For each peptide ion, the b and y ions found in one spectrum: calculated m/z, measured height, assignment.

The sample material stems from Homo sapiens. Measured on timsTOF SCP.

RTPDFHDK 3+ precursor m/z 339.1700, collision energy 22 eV
258.156	999	b2
262.140	526	y2
399.199	743	y3
430.201	729	y7++
435.199	826	b7++
470.236	939	b4
546.267	586	y4
617.304	496	b5

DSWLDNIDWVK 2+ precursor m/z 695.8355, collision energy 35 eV
246.181	493	y2
389.146	803	b3
432.261	675	y3
502.230	452	b4
547.287	283	y4
617.257	283	b5
660.372	601	y5
731.299	601	b6
774.414	452	y6
844.384	155	b7
889.441	459	y7
959.411	999	b8
1002.525	391	y8
1188.605	391	y9

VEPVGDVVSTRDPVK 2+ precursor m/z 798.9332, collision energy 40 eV
229.118	447	b2
343.234	999	y3
425.239	447	b4
482.261	558	b5
597.288	717	b6
614.362	529	y5
696.356	364	b7
715.410	500	y6
795.425	981	b8
802.442	505	y7
901.510	306	y8
1172.627	376	y11
1254.632	353	b12
1351.685	182	b13
1368.748	165	y13

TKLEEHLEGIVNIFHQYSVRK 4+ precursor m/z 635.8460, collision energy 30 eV
343.234	843	b3
390.722	716	y6++
426.235	347	b7++
459.251	963	y7++
532.785	999	y8++
575.809	992	b10++
652.378	545	y5
695.883	567	y11++
738.378	460	b6
780.436	92	y6
845.457	524	y14++
901.999	609	y15++
917.495	453	y7
980.505	333	b8
1064.564	170	y8

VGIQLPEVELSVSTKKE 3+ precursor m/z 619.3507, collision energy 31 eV
346.203	947	y6++
398.240	644	b4
511.324	481	b5
592.330	621	y5
673.364	836	y12++
691.398	459	y6
729.906	999	y13++
737.419	614	b7
778.430	392	y7
836.488	644	b8

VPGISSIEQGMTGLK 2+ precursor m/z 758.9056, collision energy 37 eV
254.150	999	b3
317.218	650	y3
367.234	951	b4
418.266	848	y4
454.266	500	b5
541.298	682	b6
606.328	452	y6
654.382	516	b7
734.387	650	y7
863.429	389	y8
911.483	206	b9
976.513	71	y9
1063.545	523	y10
1150.577	809	y11
1320.683	690	y13

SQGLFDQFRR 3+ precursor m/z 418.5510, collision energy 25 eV
303.677	434	y4++
361.191	999	y5++
434.725	944	y6++
491.267	158	y7++
519.778	606	y8++
583.807	751	y9++
721.374	462	y5

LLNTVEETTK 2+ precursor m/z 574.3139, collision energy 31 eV
341.218	598	b3
478.251	999	y4
607.293	839	y5
706.362	321	y6
807.409	839	y7
921.452	419	y8
1034.536	196	y9

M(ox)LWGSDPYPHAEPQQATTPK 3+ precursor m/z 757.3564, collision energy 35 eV
261.127	445	b2
447.206	664	b3
504.228	452	b4
517.298	123	y5
652.833	999	y12++
706.286	322	b6
782.891	883	y14++
870.468	472	y8
912.432	678	y17++
1005.471	876	y18++
1207.607	315	y11

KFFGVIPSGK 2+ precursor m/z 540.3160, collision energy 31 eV
291.166	312	y3
388.219	999	y4
480.261	245	b4
501.303	286	y5
579.329	320	b5
600.372	401	y6
657.393	275	y7
692.413	427	b6
789.466	137	b7
804.461	264	y8
876.498	264	b8
933.519	293	b9
951.530	234	y9

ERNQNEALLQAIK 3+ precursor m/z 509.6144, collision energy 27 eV
321.651	999	b5++
400.194	604	b3
459.293	306	y4
528.253	470	b4
572.377	611	y5
642.295	544	b5
685.461	574	y6
756.498	686	y7
771.338	559	b6
842.375	895	b7
955.459	432	b8

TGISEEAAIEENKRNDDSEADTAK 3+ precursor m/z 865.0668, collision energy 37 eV
272.160	578	b3
319.198	297	y3
359.193	429	b4
488.235	784	b5
617.278	611	b6
675.318	809	y12++
688.315	371	b7
721.336	281	y7
759.352	561	b8
861.382	834	y15++
872.436	272	b9
917.924	636	y16++
936.932	702	b17++
953.443	793	y17++
980.448	867	b18++
988.961	809	y18++
1053.483	495	y19++
1065.433	380	y10
1118.004	759	y20++
1138.001	999	b21++
1161.520	413	y21++

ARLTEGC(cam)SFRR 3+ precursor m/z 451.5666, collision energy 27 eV
283.164	527	y4++
341.230	467	b3
391.690	944	y6++
438.206	120	b8++
442.277	407	b4
456.211	572	y7++
506.735	497	y8++
563.277	999	y9++
565.320	356	y4
571.320	371	b5
589.790	467	b10++
628.341	351	b6
641.328	527	y10++
725.351	326	y5
782.373	356	y6
788.372	412	b7